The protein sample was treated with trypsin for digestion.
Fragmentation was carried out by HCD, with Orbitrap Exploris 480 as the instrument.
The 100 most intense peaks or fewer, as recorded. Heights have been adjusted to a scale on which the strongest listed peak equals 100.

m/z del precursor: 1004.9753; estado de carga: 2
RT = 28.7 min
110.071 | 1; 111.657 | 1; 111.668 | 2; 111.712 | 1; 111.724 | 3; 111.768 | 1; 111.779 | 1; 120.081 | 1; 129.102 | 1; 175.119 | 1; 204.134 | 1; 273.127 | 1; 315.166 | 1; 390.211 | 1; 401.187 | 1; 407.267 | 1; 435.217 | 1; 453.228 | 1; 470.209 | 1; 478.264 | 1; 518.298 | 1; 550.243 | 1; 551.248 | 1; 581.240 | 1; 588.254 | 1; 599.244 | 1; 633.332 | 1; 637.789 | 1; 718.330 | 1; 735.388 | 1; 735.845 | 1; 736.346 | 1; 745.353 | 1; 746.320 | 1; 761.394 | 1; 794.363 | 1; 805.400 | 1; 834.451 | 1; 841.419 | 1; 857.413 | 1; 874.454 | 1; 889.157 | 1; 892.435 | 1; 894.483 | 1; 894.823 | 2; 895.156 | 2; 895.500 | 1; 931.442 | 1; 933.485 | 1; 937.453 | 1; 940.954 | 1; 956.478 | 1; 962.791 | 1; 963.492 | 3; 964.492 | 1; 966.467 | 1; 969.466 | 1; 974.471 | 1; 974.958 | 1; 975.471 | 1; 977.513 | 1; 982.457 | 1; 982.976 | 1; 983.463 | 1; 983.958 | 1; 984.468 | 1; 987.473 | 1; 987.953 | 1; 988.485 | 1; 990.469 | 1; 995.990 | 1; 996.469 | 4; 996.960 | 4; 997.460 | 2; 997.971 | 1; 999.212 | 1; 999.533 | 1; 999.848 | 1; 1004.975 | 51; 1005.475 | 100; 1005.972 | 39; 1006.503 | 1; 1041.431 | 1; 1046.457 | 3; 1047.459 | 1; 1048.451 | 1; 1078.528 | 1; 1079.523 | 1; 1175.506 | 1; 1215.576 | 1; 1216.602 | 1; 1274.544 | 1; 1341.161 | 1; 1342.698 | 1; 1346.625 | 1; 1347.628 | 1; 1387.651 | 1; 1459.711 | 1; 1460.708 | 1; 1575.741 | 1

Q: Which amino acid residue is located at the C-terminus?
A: It is arginine (R).

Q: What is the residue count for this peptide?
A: The peptide is 16 residues long.

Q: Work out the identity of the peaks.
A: 175.119: y1 | 390.211: y3 | 735.388: y6 | 834.451: y7 | 963.492: y8 | 1078.528: y9 | 1215.576: y10 | 1346.625: y11 | 1459.711: y12 | 435.217: b3 | 550.243: b4 | 794.363: b6 | 931.442: b7 | 1046.457: b8 | 1175.506: b9 | 588.254: b9++ | 637.789: b10++ | 1387.651: b11 | 857.413: y14-NH3++ | 735.845: b12-H2O++ | 996.469: p-NH3++ | 1004.975: p++ | 110.071: Imm-H | 120.081: Imm-F | 551.248: b4 M+1 | 736.346: b12-H2O++ M+1 | 964.492: y8 M+1 | 1005.475: p++ M+1 | 1005.972: p++ M+2 | 1047.459: b8 M+1 | 1079.523: y9 M+1 | 1347.628: y11 M+1 | 1460.708: y12 M+1

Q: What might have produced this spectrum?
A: FMRDIMHDEVLTMSQR
Probability correct: 98%

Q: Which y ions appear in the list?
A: y1, y3, y6, y7, y8, y9, y10, y11 and y12.

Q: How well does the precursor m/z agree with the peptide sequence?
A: The m/z calculates to 1004.9737, so the error is +1.6 ppm.

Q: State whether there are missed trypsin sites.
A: 1, on the C-terminal side of R3.

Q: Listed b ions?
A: b3, b4, b6, b7, b8, b9, b10 and b11.